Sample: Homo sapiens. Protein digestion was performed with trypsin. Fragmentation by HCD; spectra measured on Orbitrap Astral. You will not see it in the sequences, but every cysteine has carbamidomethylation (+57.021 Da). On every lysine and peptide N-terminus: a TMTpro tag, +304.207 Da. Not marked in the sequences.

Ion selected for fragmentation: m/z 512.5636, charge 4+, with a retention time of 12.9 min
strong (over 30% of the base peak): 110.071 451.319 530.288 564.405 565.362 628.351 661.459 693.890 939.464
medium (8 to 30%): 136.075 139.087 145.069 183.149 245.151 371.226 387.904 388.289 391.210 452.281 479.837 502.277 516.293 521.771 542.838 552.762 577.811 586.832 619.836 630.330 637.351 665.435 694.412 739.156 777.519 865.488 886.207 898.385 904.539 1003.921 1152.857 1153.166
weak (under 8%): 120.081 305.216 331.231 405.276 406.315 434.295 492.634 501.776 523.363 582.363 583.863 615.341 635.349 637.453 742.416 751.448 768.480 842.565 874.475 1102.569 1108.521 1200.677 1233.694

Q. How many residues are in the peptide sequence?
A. It has 12 residues.

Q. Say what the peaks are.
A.
mz,ion
451.32,y1
564.41,y2
661.46,y3
331.23,y3 2+
452.28,b1
565.36,b2
751.45,b3
865.49,b4
501.78,b5 2+
530.29,b6 2+
586.83,b7 2+
637.35,b8 2+
693.89,b9 2+
742.42,b10 2+
434.30,y1-NH3
521.77,b6-NH3 2+
628.35,b8-H2O 2+
110.07,H immonium
120.08,F immonium
305.22,tag ion

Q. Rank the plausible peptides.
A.
  FIWNHGITLPLK (prob. 99%)

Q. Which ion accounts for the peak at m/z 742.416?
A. Ion: b10 2+. m/z: 742.416. Corresponds to the first 10 residues (FIWNHGITLP), charge 2+.

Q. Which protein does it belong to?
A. Transcription initiation factor TFIID subunit 7 (TAF7, Q15545), residues 130 to 141.